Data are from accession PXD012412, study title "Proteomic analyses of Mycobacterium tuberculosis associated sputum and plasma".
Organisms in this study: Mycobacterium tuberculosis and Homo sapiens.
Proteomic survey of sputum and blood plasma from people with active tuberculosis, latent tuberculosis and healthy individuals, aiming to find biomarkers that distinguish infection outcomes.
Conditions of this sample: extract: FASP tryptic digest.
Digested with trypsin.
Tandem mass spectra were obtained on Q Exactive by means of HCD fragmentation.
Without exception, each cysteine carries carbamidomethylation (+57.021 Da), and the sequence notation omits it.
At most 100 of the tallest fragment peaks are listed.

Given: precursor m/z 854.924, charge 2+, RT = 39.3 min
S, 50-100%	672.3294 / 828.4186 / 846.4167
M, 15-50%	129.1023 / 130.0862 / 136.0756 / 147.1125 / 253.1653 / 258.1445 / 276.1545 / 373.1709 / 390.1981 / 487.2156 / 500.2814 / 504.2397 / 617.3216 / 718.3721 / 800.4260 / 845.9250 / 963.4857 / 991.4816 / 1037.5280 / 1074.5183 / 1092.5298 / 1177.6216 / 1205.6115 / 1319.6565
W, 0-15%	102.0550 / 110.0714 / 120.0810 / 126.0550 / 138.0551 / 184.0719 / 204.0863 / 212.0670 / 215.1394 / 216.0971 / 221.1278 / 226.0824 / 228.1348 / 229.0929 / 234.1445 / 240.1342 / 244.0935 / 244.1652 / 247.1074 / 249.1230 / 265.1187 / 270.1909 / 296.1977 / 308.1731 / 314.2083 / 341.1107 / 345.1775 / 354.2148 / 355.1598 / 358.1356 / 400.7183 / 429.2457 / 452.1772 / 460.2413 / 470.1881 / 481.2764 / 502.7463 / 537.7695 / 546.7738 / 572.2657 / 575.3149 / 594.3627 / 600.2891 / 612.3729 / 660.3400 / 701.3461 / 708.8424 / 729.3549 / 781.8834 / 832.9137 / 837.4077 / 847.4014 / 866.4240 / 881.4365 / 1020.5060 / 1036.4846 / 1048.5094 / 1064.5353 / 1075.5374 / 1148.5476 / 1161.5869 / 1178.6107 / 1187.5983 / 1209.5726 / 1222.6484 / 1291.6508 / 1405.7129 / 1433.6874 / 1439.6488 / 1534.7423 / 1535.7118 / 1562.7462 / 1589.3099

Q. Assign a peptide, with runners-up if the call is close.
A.
#1 LRTEGDGVYTLNNEK [confident, 99%]

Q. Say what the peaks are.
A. 147.1125 is y1, 276.1545 is y2, 390.1981 is y3, 504.2397 is y4, 617.3216 is y5, 718.3721 is y6, 881.4365 is y7, 1037.5280 is y9, 1209.5726 is y11, 1439.6488 is y13, 270.1909 is b2, 500.2814 is b4, 672.3294 is b6, 729.3549 is b7, 828.4186 is b8, 991.4816 is b9, 1092.5298 is b10, 546.7738 is b10^2, 1205.6115 is b11, 1319.6565 is b12, 1433.6874 is b13, 1562.7462 is b14, 781.8834 is b14^2, 129.1023 is y1-18, 130.0862 is y1-17, 258.1445 is y2-18, 373.1709 is y3-17, 487.2156 is y4-17, 701.3461 is y6-17, 963.4857 is y8-17, 1020.5060 is y9-17, 253.1653 is b2-17, 354.2148 is b3-17, 1074.5183 is b10-18, 537.7695 is b10-18^2, 1187.5983 is b11-18, 708.8424 is b13-17^2, 800.4260 is a8, 1064.5353 is a10, 1177.6216 is a11, 1405.7129 is a13, 1534.7423 is a14, 845.9250 is parent-18^2, 846.4167 is parent-17^2, 215.1394 is TL internal, 216.0971 is NE-28 internal, 226.0824 is NE-18 internal, 228.1348 is LN internal, 229.0929 is NN internal, 244.0935 is NE internal, 247.1074 is YT-18 internal, 265.1187 is YT internal, 358.1356 is NNE internal, 102.0550 is immonium E, 136.0756 is immonium Y

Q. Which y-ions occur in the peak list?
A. y1, y2, y3, y4, y5, y6, y7, y9, y11 and y13.

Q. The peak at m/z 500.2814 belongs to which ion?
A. What appears at m/z 500.2814 is b4, namely the first 4 residues (LRTE), charge 1+.

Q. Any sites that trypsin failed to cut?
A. 1 found, after R2.

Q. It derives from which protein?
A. Haptoglobin (HP, P00738, Homo sapiens), residues 117 to 131.